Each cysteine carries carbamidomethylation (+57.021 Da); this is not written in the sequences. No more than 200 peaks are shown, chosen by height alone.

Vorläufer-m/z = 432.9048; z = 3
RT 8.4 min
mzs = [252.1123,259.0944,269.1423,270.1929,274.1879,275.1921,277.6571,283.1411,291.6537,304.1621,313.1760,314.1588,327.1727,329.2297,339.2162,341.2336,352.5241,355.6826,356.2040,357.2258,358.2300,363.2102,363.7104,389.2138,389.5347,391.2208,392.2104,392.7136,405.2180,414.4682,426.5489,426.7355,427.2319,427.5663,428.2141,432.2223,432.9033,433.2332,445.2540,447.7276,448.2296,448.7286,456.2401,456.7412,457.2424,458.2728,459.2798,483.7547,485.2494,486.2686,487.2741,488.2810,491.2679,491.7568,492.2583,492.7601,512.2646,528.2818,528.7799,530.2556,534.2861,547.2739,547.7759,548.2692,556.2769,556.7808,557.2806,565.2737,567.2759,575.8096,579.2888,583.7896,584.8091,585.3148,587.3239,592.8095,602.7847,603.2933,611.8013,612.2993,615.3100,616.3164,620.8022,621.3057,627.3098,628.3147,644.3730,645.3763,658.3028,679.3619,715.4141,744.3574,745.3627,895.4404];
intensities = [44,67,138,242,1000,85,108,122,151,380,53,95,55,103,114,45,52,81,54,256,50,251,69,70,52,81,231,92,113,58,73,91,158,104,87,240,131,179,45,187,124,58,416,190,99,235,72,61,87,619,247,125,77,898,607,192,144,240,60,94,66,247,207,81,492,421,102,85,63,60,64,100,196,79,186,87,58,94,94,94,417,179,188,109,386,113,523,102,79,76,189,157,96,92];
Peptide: KTTNHAGVVDVR
Reliability: 0.99
Modified residues: none
Calculated monoisotopic mass: 1295.6946 Da
Precursor error: -1.6 ppm
Explained intensity: 23%
Cleavages seen: 10 of 11
Species: Myxococcus xanthus
Order not shown by the fragments: V11-R12
Marked peaks: 274.1879 y2+, 275.1921 y2+ M+1, 283.1411 b5-NH3++, 291.6537 b5++, 327.1727 b6++, 355.6826 b7++, 389.2138 y3+, 405.2180 b8++, 426.7355 y8++, 427.2319 prec-NH3+++, 427.5663 prec-NH3+++ M+1, 428.2141 b4-NH3+, 432.9033 prec+++, 483.7547 y9++, 512.2646 b10++, 534.2861 y10++, 565.2737 b5-NH3+, 584.8091 y11++, 585.3148 y11++ M+1, 644.3730 y6+, 645.3763 y6+ M+1, 715.4141 y7+

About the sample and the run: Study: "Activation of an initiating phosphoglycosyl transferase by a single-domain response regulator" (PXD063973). Species: Myxococcus xanthus DK 1622. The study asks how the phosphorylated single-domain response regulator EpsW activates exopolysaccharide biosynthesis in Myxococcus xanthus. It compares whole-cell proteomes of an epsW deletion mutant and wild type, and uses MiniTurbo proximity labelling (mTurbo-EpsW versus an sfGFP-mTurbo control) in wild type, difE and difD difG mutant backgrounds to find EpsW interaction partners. The sample: strain: DK1622 background; material: cells. Cleaved with trypsin. Peptides were fragmented with HCD and the spectra were recorded on Orbitrap Exploris 480.